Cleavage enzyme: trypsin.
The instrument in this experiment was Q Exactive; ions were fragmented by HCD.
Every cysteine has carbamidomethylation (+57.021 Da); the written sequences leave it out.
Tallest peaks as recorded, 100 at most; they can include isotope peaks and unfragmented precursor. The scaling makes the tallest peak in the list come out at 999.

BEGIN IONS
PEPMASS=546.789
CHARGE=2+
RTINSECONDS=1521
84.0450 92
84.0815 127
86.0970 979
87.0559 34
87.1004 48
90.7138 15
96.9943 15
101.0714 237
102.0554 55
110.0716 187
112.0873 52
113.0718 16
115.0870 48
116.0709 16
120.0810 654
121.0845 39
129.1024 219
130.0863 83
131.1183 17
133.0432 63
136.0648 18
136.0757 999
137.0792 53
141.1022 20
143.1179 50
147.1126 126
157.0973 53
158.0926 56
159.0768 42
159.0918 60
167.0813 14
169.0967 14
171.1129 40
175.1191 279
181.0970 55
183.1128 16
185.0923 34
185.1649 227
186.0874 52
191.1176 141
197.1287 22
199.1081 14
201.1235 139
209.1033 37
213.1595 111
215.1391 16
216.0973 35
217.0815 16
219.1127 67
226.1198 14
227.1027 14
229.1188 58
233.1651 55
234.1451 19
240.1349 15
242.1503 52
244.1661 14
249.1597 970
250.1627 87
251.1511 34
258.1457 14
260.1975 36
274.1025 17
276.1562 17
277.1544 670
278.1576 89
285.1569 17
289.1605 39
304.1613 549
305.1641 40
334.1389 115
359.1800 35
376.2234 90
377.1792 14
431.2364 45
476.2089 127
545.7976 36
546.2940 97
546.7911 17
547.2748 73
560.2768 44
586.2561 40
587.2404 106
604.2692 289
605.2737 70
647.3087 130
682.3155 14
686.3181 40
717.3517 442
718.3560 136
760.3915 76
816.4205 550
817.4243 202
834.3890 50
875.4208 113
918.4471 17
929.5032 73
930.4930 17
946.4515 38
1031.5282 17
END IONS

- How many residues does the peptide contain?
  Number of residues: 9.

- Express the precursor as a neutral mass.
  1091.563 Da, i.e. (m/z − 1.00728) × 2.

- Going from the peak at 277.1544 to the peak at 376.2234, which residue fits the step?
  Gap 99.0690: valine (V), residue mass 99.0684.

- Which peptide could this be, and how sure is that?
  YLVIQGDER
Assignment confidence: high

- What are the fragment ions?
  immonium E-H2O 84.0450, immonium L/I 86.0970, immonium L/I+i 87.1004, immonium Q 101.0714, immonium E 102.0554, immonium R-NH3 112.0873, immonium Y 136.0757, immonium Y+i 137.0792, y(1)-NH3 158.0926, y(1) 175.1191, internal-LV-CO 185.1649, internal-QG 186.0874, internal-LV 213.1595, internal-IQ 242.1503, a(2) 249.1597, a(2)+i 250.1627, b(2) 277.1544, b(2)+i 278.1576, y(2) 304.1613, y(2)+i 305.1641, y(6)^2 359.1800, b(3) 376.2234, y(4) 476.2089, parent^2 546.7911, y(5)-H2O 586.2561, y(5)-NH3 587.2404, y(5) 604.2692, y(5)+i 605.2737, y(6) 717.3517, y(6)+i 718.3560, y(7) 816.4205, y(7)+i 817.4243, y(8) 929.5032
Likely interfering peptide: FADLSEAANR/2 at m/z 547.27, with b(2) 219.1127, y(2) 289.1605, b(3) 334.1389, y(4) 431.2364, y(5) 560.2768, y(6) 647.3087, y(7) 760.3915, y(8) 875.4208, y(9) 946.4515